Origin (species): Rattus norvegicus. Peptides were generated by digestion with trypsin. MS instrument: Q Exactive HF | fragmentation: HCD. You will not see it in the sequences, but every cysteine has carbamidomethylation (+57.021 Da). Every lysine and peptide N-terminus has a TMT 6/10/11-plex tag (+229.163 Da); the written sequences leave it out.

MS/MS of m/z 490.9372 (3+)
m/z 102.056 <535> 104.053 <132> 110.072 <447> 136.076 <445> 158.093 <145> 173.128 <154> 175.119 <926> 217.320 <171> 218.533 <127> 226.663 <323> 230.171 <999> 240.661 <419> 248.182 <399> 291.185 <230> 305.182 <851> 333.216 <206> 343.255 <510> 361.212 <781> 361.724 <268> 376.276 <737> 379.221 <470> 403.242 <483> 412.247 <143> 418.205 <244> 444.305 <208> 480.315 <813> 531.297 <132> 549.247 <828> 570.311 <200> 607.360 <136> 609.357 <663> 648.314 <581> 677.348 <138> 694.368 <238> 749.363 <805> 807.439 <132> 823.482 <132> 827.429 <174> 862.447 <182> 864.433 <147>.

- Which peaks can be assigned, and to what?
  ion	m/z
imm. E	102.056
imm. M	104.053
imm. H	110.072
y1-NH3	158.093
y1	175.119
whole tag	230.171
b2++	240.661
b3++	305.182
b1	343.255
b4++	361.724
b5-H2O++	403.242
b5++	412.247
y3	418.205
b2	480.315
y4	549.247
b3	609.357
y5	648.314
y6	749.363
b5	823.482
y7	862.447

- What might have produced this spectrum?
  1. LHELTVMQDR [99%]

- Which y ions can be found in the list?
  y1, y3, y4, y5, y6 and y7.

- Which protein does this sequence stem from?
  Kinesin-1 heavy chain (Kif5b, Q2PQA9), residues 765 to 774.

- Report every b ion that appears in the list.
  b1, b2, b3, b4 and b5.